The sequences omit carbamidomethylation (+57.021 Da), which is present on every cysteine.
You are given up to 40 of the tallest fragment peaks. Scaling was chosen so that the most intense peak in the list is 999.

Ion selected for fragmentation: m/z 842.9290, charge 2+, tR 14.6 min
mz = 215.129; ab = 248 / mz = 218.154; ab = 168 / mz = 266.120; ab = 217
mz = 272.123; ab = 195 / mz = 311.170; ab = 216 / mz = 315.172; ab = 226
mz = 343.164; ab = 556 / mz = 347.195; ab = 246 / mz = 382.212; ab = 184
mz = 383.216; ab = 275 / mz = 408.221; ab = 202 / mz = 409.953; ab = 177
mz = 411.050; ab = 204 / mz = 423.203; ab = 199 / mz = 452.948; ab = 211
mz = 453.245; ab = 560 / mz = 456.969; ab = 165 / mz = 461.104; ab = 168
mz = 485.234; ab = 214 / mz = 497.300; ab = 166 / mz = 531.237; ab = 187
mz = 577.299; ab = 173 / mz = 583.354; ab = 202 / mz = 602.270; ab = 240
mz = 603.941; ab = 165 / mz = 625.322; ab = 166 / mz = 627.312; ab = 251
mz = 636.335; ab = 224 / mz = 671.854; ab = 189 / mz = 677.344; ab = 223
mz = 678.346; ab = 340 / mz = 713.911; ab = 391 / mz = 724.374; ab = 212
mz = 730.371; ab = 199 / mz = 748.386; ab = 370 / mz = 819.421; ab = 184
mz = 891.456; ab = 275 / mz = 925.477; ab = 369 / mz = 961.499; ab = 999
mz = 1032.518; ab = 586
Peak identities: 218.154 -> y2 | 347.195 -> y3 | 677.344 -> y6 | 748.386 -> y7 | 819.421 -> y8 | 961.499 -> y10 | 1032.518 -> y11 | 636.335 -> y14^2 | 671.854 -> y15^2 | 343.164 -> b4 | 724.374 -> b9 | 730.371 -> y7-H2O | 272.123 -> internal-AAE | 311.170 -> internal-APAA | 382.212 -> internal-PAAAA | 453.245 -> internal-PAAAAA
Best match: AAAEAPAAAAAAASKDEAK
Estimated confidence: 99%
Formula: C70H117N21O27 | Calculated mass: 1683.8428 Da | Matched intensity: 49% | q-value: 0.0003 | Protein: Cytochrome c peroxidase, mitochondrial (CHLRE_09g401886v5, A0A2K3DF40) | Species: Chlamydomonas reinhardtii | Precursor neutral mass: 1683.843 Da

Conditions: The enzyme used for digestion was trypsin. Instrument = Q Exactive.